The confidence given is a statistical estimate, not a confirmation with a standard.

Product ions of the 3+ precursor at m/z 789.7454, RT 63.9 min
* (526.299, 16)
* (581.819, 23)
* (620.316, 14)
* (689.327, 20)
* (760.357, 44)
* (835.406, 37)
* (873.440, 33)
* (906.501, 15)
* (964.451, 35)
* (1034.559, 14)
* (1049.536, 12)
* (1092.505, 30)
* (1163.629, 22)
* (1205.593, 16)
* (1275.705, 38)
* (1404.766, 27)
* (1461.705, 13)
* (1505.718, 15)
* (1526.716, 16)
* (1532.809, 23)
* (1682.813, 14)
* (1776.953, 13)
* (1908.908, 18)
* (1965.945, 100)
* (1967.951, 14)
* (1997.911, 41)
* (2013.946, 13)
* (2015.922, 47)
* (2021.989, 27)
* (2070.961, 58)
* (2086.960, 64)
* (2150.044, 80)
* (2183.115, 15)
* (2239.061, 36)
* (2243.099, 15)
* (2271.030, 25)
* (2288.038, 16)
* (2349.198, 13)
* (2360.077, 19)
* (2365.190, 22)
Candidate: IAEITHLQQQLQESQQM[Oxidation]LGR
Confidence: 90%
Elemental formula: C99H167N31O34S; Calculated monoisotopic mass: 2366.2012 Da; Precursor mass error: +5.5 ppm; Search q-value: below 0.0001; Protein: Intersectin-1 (ITSN1, Q15811); Protein positions: 521-540; Residues whose order the peaks leave open: I1-Q8, S14-Q15, Q16-R20
Assigned peaks: 581.819 (b(10)++), 620.316 (y(5)), 835.406 (y(7)), 906.501 (b(8)), 964.451 (y(8)), 1034.559 (b(9)), 1092.505 (y(9)), 1205.593 (y(10)), 1275.705 (b(11)), 1461.705 (y(12)), 1532.809 (b(13))

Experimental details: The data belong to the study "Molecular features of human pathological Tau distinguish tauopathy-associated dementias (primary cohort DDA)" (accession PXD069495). Sampled organism(s): Homo sapiens. Sample conditions: material: cerebral cortex; clinical group: chronic traumatic encephalopathy; extract: sarkosyl-insoluble fraction. Digestion: trypsin. The mass spectrometer used for acquisition was timsTOF Pro.